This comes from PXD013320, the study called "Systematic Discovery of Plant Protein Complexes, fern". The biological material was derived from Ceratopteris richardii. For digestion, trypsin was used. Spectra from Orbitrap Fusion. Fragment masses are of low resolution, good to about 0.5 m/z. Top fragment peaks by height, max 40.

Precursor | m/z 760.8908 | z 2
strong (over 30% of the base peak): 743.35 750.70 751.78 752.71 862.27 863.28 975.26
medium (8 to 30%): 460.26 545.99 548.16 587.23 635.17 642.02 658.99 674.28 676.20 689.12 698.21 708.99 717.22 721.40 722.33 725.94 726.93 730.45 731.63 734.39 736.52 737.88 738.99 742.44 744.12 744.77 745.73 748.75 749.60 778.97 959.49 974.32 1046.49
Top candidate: MNNDAISTTITAIR (confidence 90%)
Mass error: +0.4 ppm
Share of listed intensity explained: 29%
Source protein: Small ribosomal subunit protein uS8c (rps8, A0A097A083)
Location: 1-14
Observed mass: 1519.767 Da
Stretches of unproven order: M1-D4, S7-T8, T9-I10, T11-R14
Peak labels:
y4+ 460.26
b5+ 545.99
b6-NH3+ 642.02
b6+ 658.99
y6+ 674.28
precursor-H2O++ 751.78
y8+ 862.27
y9+ 975.26
y10+ 1046.49